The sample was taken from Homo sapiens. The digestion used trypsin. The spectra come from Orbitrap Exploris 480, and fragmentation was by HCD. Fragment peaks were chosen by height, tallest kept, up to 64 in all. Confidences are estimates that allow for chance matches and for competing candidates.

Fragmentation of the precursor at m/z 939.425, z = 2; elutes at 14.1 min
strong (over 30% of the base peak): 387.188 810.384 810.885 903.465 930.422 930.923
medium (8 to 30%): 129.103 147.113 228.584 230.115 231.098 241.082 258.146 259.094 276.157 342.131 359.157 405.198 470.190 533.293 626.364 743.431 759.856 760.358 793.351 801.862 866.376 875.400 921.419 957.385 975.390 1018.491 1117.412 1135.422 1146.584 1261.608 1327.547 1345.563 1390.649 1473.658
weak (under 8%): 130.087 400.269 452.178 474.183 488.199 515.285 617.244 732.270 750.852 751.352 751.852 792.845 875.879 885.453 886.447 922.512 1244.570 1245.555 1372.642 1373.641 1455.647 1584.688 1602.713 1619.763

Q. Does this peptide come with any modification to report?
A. Yes, this peptide has carbamidomethylation on C9.

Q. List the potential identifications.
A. EETQEDKDC(+57.02)PIKEEK
Probability: 99%

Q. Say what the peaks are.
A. y1-H2O at 129.103 | y1-NH3 at 130.087 | y1 at 147.113 | internal TQ at 230.115 | a2 at 231.098 | b2-H2O at 241.082 | y2-H2O at 258.146 | b2 at 259.094 | y2 at 276.157 | b3-H2O at 342.131 | internal ETQ at 359.157 | y3-H2O at 387.188 | y3 at 405.198 | b4-H2O at 470.190 | internal TQED at 474.183 | b4 at 488.199 | y4-H2O at 515.285 | y4 at 533.293 | b5 at 617.244 | b6 at 732.270 | y6 at 743.431 | y12-H2O 2+ at 750.852 | y12-NH3 2+ at 751.352 | y12-NH3 2+ 13C at 751.852 | y12 2+ at 759.856 | y12 2+ 13C at 760.358 | b13-H2O 2+ at 792.845 | b13-H2O 2+ 13C at 793.351 | b13 2+ at 801.862 | y13 2+ at 810.384 | y13 2+ 13C at 810.885 | b14 2+ at 866.376 | y7-H2O at 885.453 | y7 at 903.465 | precursor-H2O 2+ at 930.422 | precursor-NH3 2+ at 930.923 | b8-H2O at 957.385 | b8 at 975.390 | y8 at 1018.491 | b9-H2O at 1117.412 | b9 at 1135.422 | y9 at 1146.584 | y10-NH3 at 1244.570 | y10 at 1261.608 | b11-H2O at 1327.547 | b11 at 1345.563 | y11-H2O at 1372.642 | y11-NH3 at 1373.641 | y11 at 1390.649 | b12-H2O at 1455.647 | b12 at 1473.658 | b13-H2O at 1584.688 | b13 at 1602.713 | y13 at 1619.763